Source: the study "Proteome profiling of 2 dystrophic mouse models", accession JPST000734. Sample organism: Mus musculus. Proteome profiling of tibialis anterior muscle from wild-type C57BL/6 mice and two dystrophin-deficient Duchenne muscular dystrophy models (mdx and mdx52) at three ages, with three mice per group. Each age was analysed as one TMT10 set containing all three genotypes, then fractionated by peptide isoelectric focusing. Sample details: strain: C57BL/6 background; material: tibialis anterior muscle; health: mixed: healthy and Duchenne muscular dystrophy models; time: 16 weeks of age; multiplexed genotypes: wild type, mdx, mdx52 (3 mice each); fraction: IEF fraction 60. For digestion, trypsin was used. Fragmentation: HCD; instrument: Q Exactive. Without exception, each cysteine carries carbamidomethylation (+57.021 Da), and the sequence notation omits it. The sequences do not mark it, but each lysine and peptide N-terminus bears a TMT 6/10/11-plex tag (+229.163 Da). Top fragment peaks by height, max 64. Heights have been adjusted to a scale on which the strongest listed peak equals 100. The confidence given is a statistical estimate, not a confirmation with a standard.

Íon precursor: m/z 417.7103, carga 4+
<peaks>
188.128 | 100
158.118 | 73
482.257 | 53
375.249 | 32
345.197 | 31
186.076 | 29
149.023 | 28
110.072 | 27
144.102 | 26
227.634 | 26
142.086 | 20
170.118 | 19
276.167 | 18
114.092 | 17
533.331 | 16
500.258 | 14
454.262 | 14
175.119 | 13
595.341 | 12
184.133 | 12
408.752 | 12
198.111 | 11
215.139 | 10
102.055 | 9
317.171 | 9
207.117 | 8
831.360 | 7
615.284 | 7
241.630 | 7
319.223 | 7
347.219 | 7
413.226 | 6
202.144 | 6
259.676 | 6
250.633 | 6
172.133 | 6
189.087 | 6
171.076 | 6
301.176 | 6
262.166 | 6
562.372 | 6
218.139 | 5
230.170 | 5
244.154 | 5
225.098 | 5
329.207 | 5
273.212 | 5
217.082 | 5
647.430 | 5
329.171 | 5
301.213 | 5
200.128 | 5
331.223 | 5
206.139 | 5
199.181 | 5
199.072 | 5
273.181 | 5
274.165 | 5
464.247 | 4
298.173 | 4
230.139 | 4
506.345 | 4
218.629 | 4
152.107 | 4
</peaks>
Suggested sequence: DHLLESEDSHTR (0.99)
Calculated monoisotopic mass: 1666.8114 Da | Error: +0.4 ppm | Intensity explained: 31% | Taxon: Mus musculus | Residues the ladder does not order: L4-E5, S6-E7
Identified fragments:
<peaks>
188.128 | 100 (?)
158.118 | 73 (?)
482.257 | 53 (b2)
375.249 | 32 (?)
345.197 | 31 (b1)
186.076 | 29 (?)
149.023 | 28 (?)
110.072 | 27 (H immonium)
144.102 | 26 (?)
227.634 | 26 (?)
142.086 | 20 (?)
170.118 | 19 (?)
276.167 | 18 (y2)
114.092 | 17 (?)
533.331 | 16 (?)
500.258 | 14 (y4)
454.262 | 14 (a2)
175.119 | 13 (y1)
595.341 | 12 (b3)
184.133 | 12 (?)
408.752 | 12 (?)
198.111 | 11 (y3-H2O 2+)
215.139 | 10 (?)
102.055 | 9 (E immonium)
317.171 | 9 (?)
207.117 | 8 (y3 2+)
831.360 | 7 (y7)
615.284 | 7 (y5)
241.630 | 7 (b2 2+)
319.223 | 7 (?)
347.219 | 7 (?)
413.226 | 6 (y3)
202.144 | 6 (?)
259.676 | 6 (?)
250.633 | 6 (y4 2+)
172.133 | 6 (?)
189.087 | 6 (?)
171.076 | 6 (?)
301.176 | 6 (?)
262.166 | 6 (?)
562.372 | 6 (?)
218.139 | 5 (?)
230.170 | 5 (whole tag)
244.154 | 5 (?)
225.098 | 5 (?)
329.207 | 5 (?)
273.212 | 5 (?)
217.082 | 5 (?)
647.430 | 5 (?)
329.171 | 5 (?)
301.213 | 5 (?)
200.128 | 5 (?)
331.223 | 5 (?)
206.139 | 5 (?)
199.181 | 5 (?)
199.072 | 5 (?)
273.181 | 5 (?)
274.165 | 5 (?)
464.247 | 4 (b2-H2O)
298.173 | 4 (b3 2+)
230.139 | 4 (?)
506.345 | 4 (?)
218.629 | 4 (?)
152.107 | 4 (?)
</peaks>